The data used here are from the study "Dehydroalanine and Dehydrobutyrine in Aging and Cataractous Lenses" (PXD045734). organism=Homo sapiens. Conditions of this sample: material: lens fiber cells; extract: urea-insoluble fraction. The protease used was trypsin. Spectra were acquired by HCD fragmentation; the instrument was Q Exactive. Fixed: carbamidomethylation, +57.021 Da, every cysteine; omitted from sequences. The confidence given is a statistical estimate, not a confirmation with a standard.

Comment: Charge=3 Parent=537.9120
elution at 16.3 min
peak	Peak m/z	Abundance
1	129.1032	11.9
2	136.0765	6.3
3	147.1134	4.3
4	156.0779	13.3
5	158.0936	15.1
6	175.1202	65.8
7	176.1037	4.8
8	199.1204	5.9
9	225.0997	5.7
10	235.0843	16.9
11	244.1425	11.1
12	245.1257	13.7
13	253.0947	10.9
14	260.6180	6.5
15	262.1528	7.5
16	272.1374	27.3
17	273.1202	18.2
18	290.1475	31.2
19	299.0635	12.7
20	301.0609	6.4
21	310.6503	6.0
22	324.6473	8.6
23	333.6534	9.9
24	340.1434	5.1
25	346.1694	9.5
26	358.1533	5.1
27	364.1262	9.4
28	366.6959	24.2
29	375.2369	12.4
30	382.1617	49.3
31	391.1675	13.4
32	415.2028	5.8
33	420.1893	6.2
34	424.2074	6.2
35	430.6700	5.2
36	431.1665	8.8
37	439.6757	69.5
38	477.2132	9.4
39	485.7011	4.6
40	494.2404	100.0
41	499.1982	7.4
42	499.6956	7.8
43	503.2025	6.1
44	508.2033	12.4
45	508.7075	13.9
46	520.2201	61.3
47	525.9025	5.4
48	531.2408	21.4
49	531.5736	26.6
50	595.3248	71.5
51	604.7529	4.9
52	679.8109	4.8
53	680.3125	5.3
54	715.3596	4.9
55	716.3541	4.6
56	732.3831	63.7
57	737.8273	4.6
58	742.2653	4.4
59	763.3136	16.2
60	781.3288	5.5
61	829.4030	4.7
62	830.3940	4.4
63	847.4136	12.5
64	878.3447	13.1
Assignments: none
Best hit: not identified
Precursor neutral mass: 1610.714 Da